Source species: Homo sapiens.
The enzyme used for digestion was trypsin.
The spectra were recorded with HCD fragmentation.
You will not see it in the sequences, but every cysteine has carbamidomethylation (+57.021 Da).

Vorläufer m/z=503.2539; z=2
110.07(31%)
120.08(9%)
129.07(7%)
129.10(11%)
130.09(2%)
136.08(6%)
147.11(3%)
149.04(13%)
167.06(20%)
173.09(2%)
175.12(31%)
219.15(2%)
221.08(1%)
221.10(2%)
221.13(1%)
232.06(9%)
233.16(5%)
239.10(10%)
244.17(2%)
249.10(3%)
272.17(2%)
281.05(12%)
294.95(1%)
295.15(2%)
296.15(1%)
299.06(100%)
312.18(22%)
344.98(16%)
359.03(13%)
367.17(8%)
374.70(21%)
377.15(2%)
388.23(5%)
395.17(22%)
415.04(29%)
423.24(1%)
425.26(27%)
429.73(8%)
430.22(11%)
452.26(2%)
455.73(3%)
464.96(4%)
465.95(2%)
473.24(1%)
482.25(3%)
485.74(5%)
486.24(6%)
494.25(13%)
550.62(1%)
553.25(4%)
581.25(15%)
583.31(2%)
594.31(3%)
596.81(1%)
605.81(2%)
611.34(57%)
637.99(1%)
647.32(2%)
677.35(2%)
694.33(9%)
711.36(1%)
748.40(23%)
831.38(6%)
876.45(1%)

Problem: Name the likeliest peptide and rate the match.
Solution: (+42.01)-SQHWLHR
How sure: 99%

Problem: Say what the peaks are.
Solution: immonium H at 110.07; y1 at 175.12; y2-NH3 at 295.15; y2 at 312.18; a3 at 367.17; y5 2+ at 374.70; b3-H2O at 377.15; b3 at 395.17; y3 at 425.26; y6-NH3 2+ at 430.22; prec-H2O 2+ at 494.25; a4 at 553.25; b4 at 581.25; y4-NH3 at 594.31; y4 at 611.34; b5 at 694.33; y5 at 748.40; b6 at 831.38; y6 at 876.45

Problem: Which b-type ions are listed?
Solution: b3, b4, b5 and b6.

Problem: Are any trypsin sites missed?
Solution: Missed cleavages: none.

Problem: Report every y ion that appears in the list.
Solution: y1, y2, y3, y4, y5 and y6.

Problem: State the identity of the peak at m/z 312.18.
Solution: Ion: y2. m/z: 312.18. Corresponds to the last 2 residues (HR), charge 1+.